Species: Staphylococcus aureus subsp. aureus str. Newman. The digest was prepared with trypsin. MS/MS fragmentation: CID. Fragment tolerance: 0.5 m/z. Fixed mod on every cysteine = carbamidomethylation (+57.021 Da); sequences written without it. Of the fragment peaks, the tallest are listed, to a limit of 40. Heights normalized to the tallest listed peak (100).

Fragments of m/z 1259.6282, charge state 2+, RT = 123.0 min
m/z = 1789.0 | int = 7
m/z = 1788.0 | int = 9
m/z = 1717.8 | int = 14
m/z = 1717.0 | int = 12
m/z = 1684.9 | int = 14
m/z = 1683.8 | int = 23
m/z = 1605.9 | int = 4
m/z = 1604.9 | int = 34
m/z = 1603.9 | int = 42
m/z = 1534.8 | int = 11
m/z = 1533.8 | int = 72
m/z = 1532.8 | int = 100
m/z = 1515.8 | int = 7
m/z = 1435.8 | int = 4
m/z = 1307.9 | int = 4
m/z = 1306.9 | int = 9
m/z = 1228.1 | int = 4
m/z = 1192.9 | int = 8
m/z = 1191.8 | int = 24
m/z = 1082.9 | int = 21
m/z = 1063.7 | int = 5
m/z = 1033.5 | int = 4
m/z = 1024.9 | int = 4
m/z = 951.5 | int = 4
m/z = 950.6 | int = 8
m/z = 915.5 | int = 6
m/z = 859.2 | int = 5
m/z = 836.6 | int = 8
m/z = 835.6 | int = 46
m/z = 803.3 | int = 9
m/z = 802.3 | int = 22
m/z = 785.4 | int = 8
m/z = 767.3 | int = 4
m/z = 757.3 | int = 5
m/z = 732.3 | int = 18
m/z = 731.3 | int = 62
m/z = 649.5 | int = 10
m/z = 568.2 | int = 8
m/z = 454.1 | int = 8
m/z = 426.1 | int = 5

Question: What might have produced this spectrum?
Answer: (pyro)-QQDVNYALAPEDKIDGEFTIIR
Posterior probability: 99%

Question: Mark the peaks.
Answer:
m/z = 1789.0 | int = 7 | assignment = y16+ M+1
m/z = 1788.0 | int = 9 | assignment = y16+
m/z = 1717.8 | int = 14 | assignment = y15+ M+1
m/z = 1717.0 | int = 12 | assignment = y15+
m/z = 1684.9 | int = 14 | assignment = b15+ M+1
m/z = 1683.8 | int = 23 | assignment = b15+
m/z = 1605.9 | int = 4 | assignment = unknown
m/z = 1604.9 | int = 34 | assignment = y14+ M+1
m/z = 1603.9 | int = 42 | assignment = y14+
m/z = 1534.8 | int = 11 | assignment = unknown
m/z = 1533.8 | int = 72 | assignment = y13+ M+1
m/z = 1532.8 | int = 100 | assignment = y13+
m/z = 1515.8 | int = 7 | assignment = y13-NH3+
m/z = 1435.8 | int = 4 | assignment = y12+
m/z = 1307.9 | int = 4 | assignment = y11+ M+1
m/z = 1306.9 | int = 9 | assignment = y11+
m/z = 1228.1 | int = 4 | assignment = unknown
m/z = 1192.9 | int = 8 | assignment = y10+ M+1
m/z = 1191.8 | int = 24 | assignment = y10+
m/z = 1082.9 | int = 21 | assignment = y19++
m/z = 1063.7 | int = 5 | assignment = y9+
m/z = 1033.5 | int = 4 | assignment = unknown
m/z = 1024.9 | int = 4 | assignment = unknown
m/z = 951.5 | int = 4 | assignment = y8+ M+1
m/z = 950.6 | int = 8 | assignment = y8+
m/z = 915.5 | int = 6 | assignment = b8+
m/z = 859.2 | int = 5 | assignment = y15++
m/z = 836.6 | int = 8 | assignment = y7+ M+1
m/z = 835.6 | int = 46 | assignment = y7+
m/z = 803.3 | int = 9 | assignment = b7+ M+1
m/z = 802.3 | int = 22 | assignment = b7+
m/z = 785.4 | int = 8 | assignment = b7-NH3+
m/z = 767.3 | int = 4 | assignment = y13++
m/z = 757.3 | int = 5 | assignment = unknown
m/z = 732.3 | int = 18 | assignment = b6+ M+1
m/z = 731.3 | int = 62 | assignment = b6+
m/z = 649.5 | int = 10 | assignment = y5+
m/z = 568.2 | int = 8 | assignment = b5+
m/z = 454.1 | int = 8 | assignment = b4+
m/z = 426.1 | int = 5 | assignment = unknown

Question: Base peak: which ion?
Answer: mz=1532.8; ion=y13+; description=the last 13 residues (PEDKIDGEFTIIR), charge 1+

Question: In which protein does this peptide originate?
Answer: Tyrosine--tRNA ligase (tyrS, A6QHR2), residues 387 to 408.

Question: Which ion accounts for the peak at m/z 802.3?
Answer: m/z 802.3 is labelled b7+, which refers to the first 7 residues (QQDVNYA), charge 1+.

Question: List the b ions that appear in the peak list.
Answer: b4, b5, b6, b7, b8 and b15.